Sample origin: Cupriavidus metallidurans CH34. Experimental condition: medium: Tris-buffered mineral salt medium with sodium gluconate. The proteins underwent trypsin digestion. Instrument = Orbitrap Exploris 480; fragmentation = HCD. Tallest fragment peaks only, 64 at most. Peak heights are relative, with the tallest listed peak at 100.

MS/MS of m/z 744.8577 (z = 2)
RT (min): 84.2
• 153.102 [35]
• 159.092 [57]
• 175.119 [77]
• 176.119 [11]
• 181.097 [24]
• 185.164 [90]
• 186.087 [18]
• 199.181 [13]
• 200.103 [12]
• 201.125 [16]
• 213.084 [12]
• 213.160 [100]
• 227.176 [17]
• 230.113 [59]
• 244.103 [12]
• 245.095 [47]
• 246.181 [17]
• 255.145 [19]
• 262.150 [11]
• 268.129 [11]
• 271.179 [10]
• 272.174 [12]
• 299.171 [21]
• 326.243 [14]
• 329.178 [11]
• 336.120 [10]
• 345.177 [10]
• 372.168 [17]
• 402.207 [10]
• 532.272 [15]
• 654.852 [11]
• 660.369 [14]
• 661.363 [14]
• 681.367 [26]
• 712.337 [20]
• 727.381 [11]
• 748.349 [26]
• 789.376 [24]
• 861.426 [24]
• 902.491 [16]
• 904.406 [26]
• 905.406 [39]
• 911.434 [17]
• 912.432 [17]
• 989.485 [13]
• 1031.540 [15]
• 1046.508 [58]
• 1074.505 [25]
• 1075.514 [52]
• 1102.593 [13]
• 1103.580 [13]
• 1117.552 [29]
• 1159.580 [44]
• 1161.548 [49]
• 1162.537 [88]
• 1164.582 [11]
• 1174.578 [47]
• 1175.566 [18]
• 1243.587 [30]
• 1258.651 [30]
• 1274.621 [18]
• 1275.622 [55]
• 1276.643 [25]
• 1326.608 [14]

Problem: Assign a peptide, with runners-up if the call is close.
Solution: AGWGAGQLEDELSR (secure)

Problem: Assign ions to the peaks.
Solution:
ion	m/z
Imm-W	159.09
y1	175.12
internal GAG	186.09
y2	262.15
internal GQL	299.17
b4	372.17
y6	748.35
y7	861.43
y8	989.49
y9	1046.51
y10	1117.55
y11	1174.58